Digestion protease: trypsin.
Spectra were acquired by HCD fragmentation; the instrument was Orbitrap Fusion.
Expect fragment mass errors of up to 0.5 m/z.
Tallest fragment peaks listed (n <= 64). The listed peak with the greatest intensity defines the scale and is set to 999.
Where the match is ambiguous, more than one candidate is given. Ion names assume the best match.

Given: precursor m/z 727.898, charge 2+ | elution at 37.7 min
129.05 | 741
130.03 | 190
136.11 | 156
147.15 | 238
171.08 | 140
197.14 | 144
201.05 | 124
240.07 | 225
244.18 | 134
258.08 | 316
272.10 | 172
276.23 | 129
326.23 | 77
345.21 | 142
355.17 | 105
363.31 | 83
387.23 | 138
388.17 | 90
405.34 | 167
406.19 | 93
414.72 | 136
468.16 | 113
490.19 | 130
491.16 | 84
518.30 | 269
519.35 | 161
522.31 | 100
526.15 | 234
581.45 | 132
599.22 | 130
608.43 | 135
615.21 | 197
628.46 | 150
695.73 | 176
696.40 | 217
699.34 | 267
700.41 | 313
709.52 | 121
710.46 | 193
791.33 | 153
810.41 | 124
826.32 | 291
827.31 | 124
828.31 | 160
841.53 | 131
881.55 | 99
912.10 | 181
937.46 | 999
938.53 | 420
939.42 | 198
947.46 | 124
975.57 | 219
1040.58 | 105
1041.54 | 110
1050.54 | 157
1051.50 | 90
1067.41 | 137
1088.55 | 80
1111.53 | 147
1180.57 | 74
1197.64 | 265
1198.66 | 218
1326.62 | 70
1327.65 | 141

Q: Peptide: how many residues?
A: The peptide has 13 residues.

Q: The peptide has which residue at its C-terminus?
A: That is lysine (K).

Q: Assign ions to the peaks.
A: 147.15 = y1 +K, 406.19 = y4 +TSA, 519.35 = y5 +I, 937.46 = y9, 1050.54 = y10 +L, 1197.64 = y11 +F, 1326.62 = y12 +E, 258.08 = b2 +KE, 405.34 = b3 +F, 518.30 = b4 +L, 615.21 = b5 +P, 129.05 = y1-18, 1180.57 = y11-17, 240.07 = b2-18, 387.23 = b3-18, 136.11 = immonium Y, 938.53 = y9 13C, 1051.50 = y10 13C, 1198.66 = y11 13C

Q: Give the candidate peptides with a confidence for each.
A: KEFLPYGTITSAK
Confidence in the match: 0.99
Alternatives: none

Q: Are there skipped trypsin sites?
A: Yes; the enzyme missed 1, after K1.

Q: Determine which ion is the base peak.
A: At m/z 937.46 the ion is y9, which denotes the last 9 residues (PYGTITSAK), charge 1+.

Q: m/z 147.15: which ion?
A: m/z 147.15 corresponds to y1, i.e. the last residue (K), charge 1+.